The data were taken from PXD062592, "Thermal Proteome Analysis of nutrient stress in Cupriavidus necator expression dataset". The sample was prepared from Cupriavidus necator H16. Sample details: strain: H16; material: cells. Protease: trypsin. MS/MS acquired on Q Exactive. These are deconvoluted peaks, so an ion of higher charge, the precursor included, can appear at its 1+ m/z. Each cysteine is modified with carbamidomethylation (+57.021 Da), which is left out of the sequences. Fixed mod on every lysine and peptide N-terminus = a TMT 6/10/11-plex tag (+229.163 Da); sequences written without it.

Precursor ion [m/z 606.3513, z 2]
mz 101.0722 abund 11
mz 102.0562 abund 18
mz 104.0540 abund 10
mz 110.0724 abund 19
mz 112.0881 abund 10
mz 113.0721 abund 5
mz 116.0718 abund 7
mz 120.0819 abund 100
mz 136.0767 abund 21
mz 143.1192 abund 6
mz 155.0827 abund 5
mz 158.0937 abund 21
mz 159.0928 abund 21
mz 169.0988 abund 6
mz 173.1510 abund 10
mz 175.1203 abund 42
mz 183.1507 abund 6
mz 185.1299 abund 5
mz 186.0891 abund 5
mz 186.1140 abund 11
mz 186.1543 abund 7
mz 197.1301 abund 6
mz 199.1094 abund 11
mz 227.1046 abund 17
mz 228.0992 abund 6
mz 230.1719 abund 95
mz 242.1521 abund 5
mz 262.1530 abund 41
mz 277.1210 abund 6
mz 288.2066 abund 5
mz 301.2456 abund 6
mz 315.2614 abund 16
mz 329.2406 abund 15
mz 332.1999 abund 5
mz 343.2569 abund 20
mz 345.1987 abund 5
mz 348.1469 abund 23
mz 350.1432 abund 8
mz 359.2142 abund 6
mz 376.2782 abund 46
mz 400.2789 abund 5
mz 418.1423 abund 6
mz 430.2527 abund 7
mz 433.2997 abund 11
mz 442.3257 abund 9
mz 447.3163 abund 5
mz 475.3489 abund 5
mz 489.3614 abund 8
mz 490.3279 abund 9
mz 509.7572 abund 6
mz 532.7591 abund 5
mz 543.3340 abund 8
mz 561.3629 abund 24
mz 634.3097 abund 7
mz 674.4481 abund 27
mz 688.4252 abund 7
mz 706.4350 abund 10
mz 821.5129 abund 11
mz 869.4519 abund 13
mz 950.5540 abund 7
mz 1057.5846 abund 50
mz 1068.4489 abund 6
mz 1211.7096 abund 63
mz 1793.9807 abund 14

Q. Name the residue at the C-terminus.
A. R (arginine).

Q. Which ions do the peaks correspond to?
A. 175.1203: y1 +R, 262.1530: y2 +S, 869.4519: y7, 343.2569: b1 +L, 490.3279: b2 +F, 561.3629: b3 +A, 674.4481: b4 +L, 821.5129: b5 +F, 950.5540: b6 +E, 158.0937: y1-NH3, 315.2614: a1, 1211.7096: precursor, 332.1999: FAL internal, 102.0562: imm(E), 112.0881: imm(R-NH3), 120.0819: imm(F), 230.1719: whole tag

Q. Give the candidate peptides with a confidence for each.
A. LFALFESR (very strong)

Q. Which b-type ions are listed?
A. b1, b2, b3, b4, b5 and b6.

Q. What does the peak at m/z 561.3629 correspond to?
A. It is b3 at m/z 561.3629: the first 3 residues (LFA), charge 1+.

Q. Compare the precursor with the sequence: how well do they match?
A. Calculated m/z 606.3529 implies an error of -2.7 ppm.

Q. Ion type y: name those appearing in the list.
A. y1, y2 and y7.